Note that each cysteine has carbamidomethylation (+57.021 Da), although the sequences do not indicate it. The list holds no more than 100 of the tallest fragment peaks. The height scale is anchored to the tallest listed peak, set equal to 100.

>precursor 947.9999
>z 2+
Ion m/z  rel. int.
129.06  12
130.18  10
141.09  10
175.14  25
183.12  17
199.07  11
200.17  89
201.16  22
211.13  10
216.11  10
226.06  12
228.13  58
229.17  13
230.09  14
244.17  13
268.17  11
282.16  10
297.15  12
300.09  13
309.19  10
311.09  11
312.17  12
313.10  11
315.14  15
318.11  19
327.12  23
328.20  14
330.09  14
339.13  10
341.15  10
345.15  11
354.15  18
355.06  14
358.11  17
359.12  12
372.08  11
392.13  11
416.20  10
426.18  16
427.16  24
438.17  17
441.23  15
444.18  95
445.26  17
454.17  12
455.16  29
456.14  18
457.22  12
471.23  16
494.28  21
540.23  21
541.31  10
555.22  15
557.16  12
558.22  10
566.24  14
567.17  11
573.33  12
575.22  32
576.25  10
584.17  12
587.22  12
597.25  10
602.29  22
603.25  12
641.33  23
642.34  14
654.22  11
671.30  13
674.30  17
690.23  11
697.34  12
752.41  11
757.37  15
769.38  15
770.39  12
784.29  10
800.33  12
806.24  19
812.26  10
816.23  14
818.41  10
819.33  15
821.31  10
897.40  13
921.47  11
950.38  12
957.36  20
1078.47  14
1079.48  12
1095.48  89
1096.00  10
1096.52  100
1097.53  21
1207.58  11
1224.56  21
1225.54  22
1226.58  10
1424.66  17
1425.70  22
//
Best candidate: NISGVSLEPTQQFSFLK
How sure: 99%
Calculated monoisotopic mass: 1893.9836 Da | Intensity explained: 30% | Species: Trichodesmium erythraeum
Peak labels:
| m/z | ion |
|---|---|
| 1095.48 | y9 |
| 200.17 | a2 |
| 228.13 | b2 |
| 641.33 | y5 |
| 540.23 | b6-H2O |
| 1224.56 | y10 |
| 494.28 | y4 |
| 354.15 | b4-H2O |
| 1424.66 | y12 |
| 471.23 | b5 |
| 315.14 | b3 |
| 769.38 | y6 |
| 671.30 | b7 |
| 897.40 | b9 or y7 |
| 454.17 | b5-NH3 |
| 129.06 | y1-H2O |
| 800.33 | b8 |
| 297.15 | b3-H2O |
| 1207.58 | y10-NH3 |
| 654.22 | b7-NH3 |
| 372.08 | b4 |
| 752.41 | y6-NH3 |
| 211.13 | b2-NH3 |
| 558.22 | b6 |

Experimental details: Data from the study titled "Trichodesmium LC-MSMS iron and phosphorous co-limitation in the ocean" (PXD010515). The origin of the sample is Trichodesmium erythraeum IMS101. Conditions of this sample: strain: IMS101. Cleaved with trypsin. Acquired on Orbitrap Fusion. MS2 resolution: low (0.5 m/z tolerance).